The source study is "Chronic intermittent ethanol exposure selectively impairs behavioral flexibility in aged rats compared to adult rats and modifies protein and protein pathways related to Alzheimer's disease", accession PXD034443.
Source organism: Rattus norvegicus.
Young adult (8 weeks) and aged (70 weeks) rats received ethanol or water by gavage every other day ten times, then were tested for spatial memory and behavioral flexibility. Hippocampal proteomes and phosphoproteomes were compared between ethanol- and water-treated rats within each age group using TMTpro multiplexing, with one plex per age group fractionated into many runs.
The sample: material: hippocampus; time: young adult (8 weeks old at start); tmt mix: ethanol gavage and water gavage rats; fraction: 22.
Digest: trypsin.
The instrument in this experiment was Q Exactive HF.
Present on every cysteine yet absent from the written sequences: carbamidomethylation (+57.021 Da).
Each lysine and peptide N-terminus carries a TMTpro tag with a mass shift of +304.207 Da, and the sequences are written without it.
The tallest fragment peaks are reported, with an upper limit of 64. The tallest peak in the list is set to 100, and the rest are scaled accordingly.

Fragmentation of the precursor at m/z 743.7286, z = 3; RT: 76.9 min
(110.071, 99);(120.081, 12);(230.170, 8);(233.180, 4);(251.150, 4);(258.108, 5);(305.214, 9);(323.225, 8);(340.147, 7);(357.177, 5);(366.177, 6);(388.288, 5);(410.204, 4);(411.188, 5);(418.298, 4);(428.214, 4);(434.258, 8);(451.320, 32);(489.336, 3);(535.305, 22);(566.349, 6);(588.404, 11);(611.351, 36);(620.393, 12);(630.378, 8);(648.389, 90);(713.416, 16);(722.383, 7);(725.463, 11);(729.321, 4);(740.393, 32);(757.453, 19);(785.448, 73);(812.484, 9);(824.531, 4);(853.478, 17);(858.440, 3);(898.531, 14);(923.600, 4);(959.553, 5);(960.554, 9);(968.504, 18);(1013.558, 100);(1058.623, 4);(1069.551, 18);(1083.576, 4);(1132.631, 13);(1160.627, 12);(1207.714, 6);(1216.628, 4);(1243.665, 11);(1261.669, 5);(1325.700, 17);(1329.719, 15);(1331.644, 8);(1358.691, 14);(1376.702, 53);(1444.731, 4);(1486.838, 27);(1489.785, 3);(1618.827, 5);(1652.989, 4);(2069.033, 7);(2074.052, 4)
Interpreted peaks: 451.32 [y1 +K] | 611.35 [y2 +C] | 740.39 [y3 +E] | 853.48 [y4 +L] | 968.50 [y5 +D] | 1069.55 [y6 +T] | 1216.63 [y7 +F] | 1331.64 [y8 +D] | 1444.73 [y9 +L] | 434.26 [b1 +E] | 535.31 [b2 +T] | 648.39 [b3 +L] | 785.45 [b4 +H] | 898.53 [b5 +L] | 1013.56 [b6 +D] | 1160.63 [b7 +F] | 1261.67 [b8 +T] | 1376.70 [b9 +D] | 1489.79 [b10 +L] | 1618.83 [b11 +E] | 722.38 [y3-H2O] | 630.38 [b3-H2O] | 1243.67 [b8-H2O] | 1358.69 [b9-H2O] | 620.39 [a3] | 757.45 [a4] | 1132.63 [a7] | 251.15 [internal LH] | 366.18 [internal HLD] | 110.07 [imm H] | 120.08 [imm F] | 305.21 [intact tag]
Proposed peptide: ETLHLDFTDLECK
Reliability: 99%
Modified residues: only the fixed ones
Mass error: -0.2 ppm
Bond coverage: 12 of 12
Protein match: Autophagy related 2B (Atg2b, F1MAF8)
Taxon: Rattus norvegicus